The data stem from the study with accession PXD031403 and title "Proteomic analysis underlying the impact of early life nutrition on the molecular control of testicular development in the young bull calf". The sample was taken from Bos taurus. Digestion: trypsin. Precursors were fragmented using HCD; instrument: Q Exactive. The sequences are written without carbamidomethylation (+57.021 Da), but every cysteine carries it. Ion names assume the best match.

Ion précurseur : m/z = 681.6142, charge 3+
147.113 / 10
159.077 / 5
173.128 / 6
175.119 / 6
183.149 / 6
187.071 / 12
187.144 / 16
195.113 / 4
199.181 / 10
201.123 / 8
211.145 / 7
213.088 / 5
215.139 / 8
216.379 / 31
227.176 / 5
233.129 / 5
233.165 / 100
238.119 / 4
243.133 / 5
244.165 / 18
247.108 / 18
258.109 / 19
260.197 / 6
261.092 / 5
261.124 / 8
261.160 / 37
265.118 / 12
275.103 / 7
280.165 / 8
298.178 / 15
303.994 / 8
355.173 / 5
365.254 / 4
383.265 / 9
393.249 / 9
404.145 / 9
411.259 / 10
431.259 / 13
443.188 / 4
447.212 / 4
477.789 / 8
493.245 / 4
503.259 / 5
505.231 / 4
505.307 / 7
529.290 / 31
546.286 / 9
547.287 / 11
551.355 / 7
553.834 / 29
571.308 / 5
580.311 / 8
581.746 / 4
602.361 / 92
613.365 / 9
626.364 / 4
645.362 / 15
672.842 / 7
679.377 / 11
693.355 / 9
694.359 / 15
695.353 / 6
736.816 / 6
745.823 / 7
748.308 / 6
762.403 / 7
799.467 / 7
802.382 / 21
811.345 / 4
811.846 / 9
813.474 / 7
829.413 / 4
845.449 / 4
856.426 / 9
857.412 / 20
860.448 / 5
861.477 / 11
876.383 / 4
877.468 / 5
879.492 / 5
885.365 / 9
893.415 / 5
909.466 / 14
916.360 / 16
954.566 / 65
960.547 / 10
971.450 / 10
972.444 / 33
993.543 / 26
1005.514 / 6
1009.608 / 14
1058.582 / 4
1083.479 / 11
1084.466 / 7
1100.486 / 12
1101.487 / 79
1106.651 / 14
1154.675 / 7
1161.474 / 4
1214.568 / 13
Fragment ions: 175.119 (y1) | 265.118 (a2) | 275.103 (b2-H2O) | 404.145 (b3-H2O) | 443.188 (y6^2+) | 736.816 (y11-H2O^2+) | 745.823 (y11^2+) | 748.308 (y5) | 811.345 (y12^2+) | 885.365 (y6) | 1161.474 (y8)
Best hit: EYEMESLFEHYCYSR (90%)
Modifications: only the fixed ones
Chemical formula: C90H123N21O30S2
Theoretical neutral mass: 2041.8186 Da
Mass error: +1.1 ppm
Share of listed intensity explained: 6%
Backbone bonds with an ion: 6 of 14
Source protein: Xaa-Pro dipeptidase (PEPD, A0AAA9U062)
Taxon: Bos taurus
Observed mass: 2041.821 Da
Probably co-isolated: FLEDYFDGNLK, charge 2, m/z 680.82; its peaks: 147.113 (y1) | 260.197 (y2) | 261.160 (b2) | 431.259 (y4) | 505.231 (b4) | 546.286 (y5) | 693.355 (y6) | 856.426 (y7) | 971.450 (y8) | 1100.486 (y9)